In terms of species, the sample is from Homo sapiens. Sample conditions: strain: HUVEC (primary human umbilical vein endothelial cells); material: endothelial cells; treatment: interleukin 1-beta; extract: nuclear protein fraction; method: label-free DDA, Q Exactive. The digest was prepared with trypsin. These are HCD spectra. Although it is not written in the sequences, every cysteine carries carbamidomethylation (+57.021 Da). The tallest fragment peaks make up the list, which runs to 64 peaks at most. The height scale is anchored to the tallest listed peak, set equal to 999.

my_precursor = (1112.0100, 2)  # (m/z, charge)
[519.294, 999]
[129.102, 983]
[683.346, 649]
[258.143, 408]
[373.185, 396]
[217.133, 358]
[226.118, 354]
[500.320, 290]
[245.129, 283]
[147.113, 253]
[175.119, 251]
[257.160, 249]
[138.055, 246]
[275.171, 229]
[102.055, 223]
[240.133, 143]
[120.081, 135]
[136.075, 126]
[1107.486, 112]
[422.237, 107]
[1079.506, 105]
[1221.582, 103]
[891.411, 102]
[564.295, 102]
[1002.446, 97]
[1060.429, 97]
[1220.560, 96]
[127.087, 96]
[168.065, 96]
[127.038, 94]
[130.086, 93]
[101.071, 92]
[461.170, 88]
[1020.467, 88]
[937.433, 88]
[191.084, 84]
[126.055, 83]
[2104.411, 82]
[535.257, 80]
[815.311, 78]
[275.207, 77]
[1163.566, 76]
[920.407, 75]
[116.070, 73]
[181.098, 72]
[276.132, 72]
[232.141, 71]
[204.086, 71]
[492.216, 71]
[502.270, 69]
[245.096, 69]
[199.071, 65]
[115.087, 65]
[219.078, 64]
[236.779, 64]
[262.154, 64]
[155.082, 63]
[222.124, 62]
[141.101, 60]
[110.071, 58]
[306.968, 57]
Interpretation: QDKPMDTSVLSEEGGEPFQK picked at isotope +1
ID confidence: leaning, 70%
Other possibilities: Q[Deamidated]DKPMDTSVLSEEGGEPFQK - doubtful, 15%
A deamidated peptide is hard to tell from a heavier isotope of the unmodified one.
Neutral mass: 2222.005 Da (M+1 peak)
Peak labels for the leading candidate: 101.07 = a1 | 102.06 = E immonium | 120.08 = F immonium | 129.10 = y1-H2O | 130.09 = y1-NH3 | 147.11 = y1 | 257.16 = y2-H2O | 258.14 = y2-NH3 | 275.17 = y2 | 373.19 = internal PFQ | 422.24 = y3 | 502.27 = y4-NH3 | 519.29 = y4 | 891.41 = y8 | 1002.45 = b9 | 1020.47 = y9 | 1107.49 = y10 | 1220.56 = y11